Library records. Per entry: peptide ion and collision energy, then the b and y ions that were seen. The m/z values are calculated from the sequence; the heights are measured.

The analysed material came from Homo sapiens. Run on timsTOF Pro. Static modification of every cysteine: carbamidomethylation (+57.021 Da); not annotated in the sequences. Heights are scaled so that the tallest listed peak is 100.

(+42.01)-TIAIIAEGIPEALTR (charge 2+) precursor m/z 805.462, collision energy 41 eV
x:686.383; ab:100; assignment:y6
x:856.489; ab:74; assignment:y8
x:1056.568; ab:66; assignment:y10
x:441.271; ab:63; assignment:b4
x:328.187; ab:51; assignment:b3
x:460.288; ab:50; assignment:y4
x:625.392; ab:48; assignment:b6
x:799.467; ab:41; assignment:y7
x:554.355; ab:40; assignment:b5
x:257.150; ab:29; assignment:b2
x:924.540; ab:11; assignment:b9
x:1169.652; ab:9; assignment:y11
x:1353.774; ab:9; assignment:y13
x:985.531; ab:8; assignment:y9

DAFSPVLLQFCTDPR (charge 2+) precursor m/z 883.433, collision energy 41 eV
x:272.172; ab:100; assignment:y2
x:923.404; ab:46; assignment:y7
x:617.293; ab:30; assignment:b6
x:334.140; ab:29; assignment:b3
x:421.172; ab:29; assignment:b4
x:795.345; ab:29; assignment:y6
x:1036.488; ab:27; assignment:y8
x:730.377; ab:23; assignment:b7
x:1149.572; ab:23; assignment:y9
x:518.225; ab:22; assignment:b5
x:648.277; ab:22; assignment:y5
x:1345.693; ab:20; assignment:y11
x:843.461; ab:15; assignment:b8
x:488.246; ab:10; assignment:y4
x:971.520; ab:8; assignment:b9

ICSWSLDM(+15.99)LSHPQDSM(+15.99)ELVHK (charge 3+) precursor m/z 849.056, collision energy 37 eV
x:274.122; ab:100; assignment:b2
x:999.967; ab:87; assignment:y17(2+)
x:1136.522; ab:76; assignment:y19(2+)
x:1216.538; ab:66; assignment:y20(2+)
x:496.324; ab:55; assignment:y4
x:772.402; ab:54; assignment:y6
x:668.819; ab:50; assignment:y11(2+)
x:361.154; ab:49; assignment:b3
x:1093.006; ab:44; assignment:y18(2+)
x:634.265; ab:37; assignment:b5
x:768.877; ab:36; assignment:y13(2+)
x:284.172; ab:36; assignment:y2
x:747.349; ab:34; assignment:b6
x:712.335; ab:32; assignment:y12(2+)
x:842.395; ab:32; assignment:y14(2+)
x:547.233; ab:31; assignment:b4
x:1199.573; ab:28; assignment:y10
x:956.451; ab:27; assignment:y16(2+)
x:600.290; ab:27; assignment:y10(2+)
x:383.240; ab:23; assignment:y3
x:899.909; ab:20; assignment:y15(2+)
x:859.434; ab:14; assignment:y7
x:862.376; ab:14; assignment:b7
x:974.461; ab:7; assignment:y8
x:1536.748; ab:7; assignment:y13
x:1122.496; ab:6; assignment:b9

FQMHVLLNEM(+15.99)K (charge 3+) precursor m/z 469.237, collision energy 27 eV
x:322.155; ab:100; assignment:b5(2+)
x:565.788; ab:90; assignment:y9(2+)
x:500.268; ab:77; assignment:y8(2+)
x:276.134; ab:66; assignment:b2
x:756.386; ab:64; assignment:b6
x:407.175; ab:61; assignment:b3
x:294.148; ab:56; assignment:y2
x:862.470; ab:51; assignment:y7
x:544.234; ab:47; assignment:b4
x:763.402; ab:46; assignment:y6
x:630.299; ab:43; assignment:b10(2+)
x:423.191; ab:34; assignment:y3
x:1130.570; ab:32; assignment:y9
x:643.302; ab:30; assignment:b5
x:537.234; ab:25; assignment:y4
x:650.318; ab:24; assignment:y5
x:999.529; ab:13; assignment:y8

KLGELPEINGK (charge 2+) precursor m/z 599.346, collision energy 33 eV
x:657.357; ab:100; assignment:y6
x:431.261; ab:98; assignment:y4
x:956.505; ab:71; assignment:y9
x:318.177; ab:69; assignment:y3
x:1069.589; ab:60; assignment:y10
x:994.557; ab:54; assignment:b9
x:428.250; ab:46; assignment:b4
x:899.483; ab:46; assignment:y8
x:770.441; ab:41; assignment:y7
x:541.334; ab:39; assignment:b5
x:767.430; ab:27; assignment:b7
x:880.514; ab:25; assignment:b8